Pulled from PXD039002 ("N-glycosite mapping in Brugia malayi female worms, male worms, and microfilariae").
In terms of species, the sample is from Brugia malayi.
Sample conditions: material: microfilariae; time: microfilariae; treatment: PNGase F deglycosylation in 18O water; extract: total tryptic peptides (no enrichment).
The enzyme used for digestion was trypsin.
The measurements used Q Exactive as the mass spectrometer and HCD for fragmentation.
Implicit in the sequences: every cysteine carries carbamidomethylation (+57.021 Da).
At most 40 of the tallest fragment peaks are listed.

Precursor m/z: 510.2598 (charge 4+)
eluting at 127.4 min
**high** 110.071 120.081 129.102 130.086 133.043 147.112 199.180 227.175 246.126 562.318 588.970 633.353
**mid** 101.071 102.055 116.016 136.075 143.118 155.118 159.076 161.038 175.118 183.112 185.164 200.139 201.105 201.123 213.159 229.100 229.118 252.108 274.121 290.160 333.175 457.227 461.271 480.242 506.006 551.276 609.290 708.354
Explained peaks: 101.071: immonium Q; 102.055: immonium E; 110.071: immonium H; 120.081: immonium F; 129.102: y1-H2O; 130.086: y1-NH3; 133.043: a1; 147.112: y1; 185.164: int. LV-CO; 199.180: int. LL-CO; 201.123: int. VE-CO; 213.159: int. LV; 227.175: int. LL; 229.118: int. VE; 246.126: a2; 252.108: int. HN; 274.121: b2; 333.175: y3; 480.242: y4; 506.006: p-NH3 4+; 551.276: y15 3+; 588.970: y16 3+; 609.290: y5; 708.354: y6
Possible peptides:
1) CLLGQSHGIHNLVEFGEK (good)
PTMs: only the fixed ones; Elemental formula: C89H140N26O27S; Mass error: -0.0 ppm; Share of listed intensity explained: 74%; Order not shown by the fragments: C1-L2, G4-L12, G16-E17